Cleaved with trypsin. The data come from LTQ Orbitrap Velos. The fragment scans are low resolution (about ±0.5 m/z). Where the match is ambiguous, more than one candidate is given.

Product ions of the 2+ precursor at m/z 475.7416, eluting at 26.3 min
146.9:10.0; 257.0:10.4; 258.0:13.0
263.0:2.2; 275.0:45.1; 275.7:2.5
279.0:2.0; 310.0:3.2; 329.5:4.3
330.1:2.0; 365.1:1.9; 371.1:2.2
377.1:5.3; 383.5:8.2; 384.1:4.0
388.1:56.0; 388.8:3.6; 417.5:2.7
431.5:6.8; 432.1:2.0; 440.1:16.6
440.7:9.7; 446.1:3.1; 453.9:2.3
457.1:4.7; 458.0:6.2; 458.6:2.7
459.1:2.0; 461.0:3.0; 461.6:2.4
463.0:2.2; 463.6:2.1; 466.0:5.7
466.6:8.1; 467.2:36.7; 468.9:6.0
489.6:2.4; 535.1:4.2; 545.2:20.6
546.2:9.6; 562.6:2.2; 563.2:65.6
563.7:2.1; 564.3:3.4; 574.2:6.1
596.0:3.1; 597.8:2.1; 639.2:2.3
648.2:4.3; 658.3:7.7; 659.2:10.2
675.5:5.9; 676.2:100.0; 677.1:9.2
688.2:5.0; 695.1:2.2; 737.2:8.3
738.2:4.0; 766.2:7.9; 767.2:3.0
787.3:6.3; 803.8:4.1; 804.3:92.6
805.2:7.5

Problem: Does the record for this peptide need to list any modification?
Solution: Negative.

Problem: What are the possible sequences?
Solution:
* AMSSWLQK, good

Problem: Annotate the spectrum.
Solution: y1 at 146.9, y2 at 275.0, y3 at 388.1, y4 at 574.2, y7(2+) at 440.1, b4 at 377.1, b5 at 563.2, b6 at 676.2, b7 at 804.3, y2-H2O at 257.0, y2-NH3 at 258.0, y3-NH3 at 371.1, b6-NH3 at 659.2, b7-NH3 at 787.3, a5 at 535.1, prec-H2O(2+) at 466.6, b6 M+1 at 677.1, b7 M+1 at 805.2

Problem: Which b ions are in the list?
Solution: b4, b5, b6 and b7.

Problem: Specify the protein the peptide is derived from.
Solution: Apolipoprotein B-100 (APOB, P04114), residues 1233 to 1240.

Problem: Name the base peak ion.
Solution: The signal at m/z 676.2 corresponds to b6, namely the first 6 residues (AMSSWL), charge 1+.

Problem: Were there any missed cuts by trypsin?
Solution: Zero.